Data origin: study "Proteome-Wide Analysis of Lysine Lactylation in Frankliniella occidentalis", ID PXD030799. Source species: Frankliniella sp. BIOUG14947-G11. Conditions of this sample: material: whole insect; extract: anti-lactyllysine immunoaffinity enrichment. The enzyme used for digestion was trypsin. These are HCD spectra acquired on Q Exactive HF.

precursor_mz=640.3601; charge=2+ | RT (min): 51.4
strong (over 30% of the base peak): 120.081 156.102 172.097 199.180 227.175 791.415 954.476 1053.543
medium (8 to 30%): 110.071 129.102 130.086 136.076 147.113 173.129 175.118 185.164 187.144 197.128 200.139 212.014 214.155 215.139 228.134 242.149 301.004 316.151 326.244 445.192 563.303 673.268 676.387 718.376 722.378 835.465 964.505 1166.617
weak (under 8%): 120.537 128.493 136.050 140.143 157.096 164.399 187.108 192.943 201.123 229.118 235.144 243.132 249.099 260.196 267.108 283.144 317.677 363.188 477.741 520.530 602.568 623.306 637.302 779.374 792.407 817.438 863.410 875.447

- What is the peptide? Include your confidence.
  LLVYDLK(lac)TDK
Reliability: fairly confident
Could also be: none

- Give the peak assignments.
  * 129.10 = y1-H2O
* 130.09 = y1-NH3
* 136.08 = imm. Y
* 147.11 = y1
* 199.18 = a2
* 201.12 = int. DL-CO
* 227.18 = b2
* 229.12 = int. DL
* 326.24 = b3
* 363.19 = y3
* 477.74 = y7^2
* 563.30 = y4
* 676.39 = y5
* 791.42 = y6
* 954.48 = y7
* 1053.54 = y8

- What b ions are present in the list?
  b2 and b3.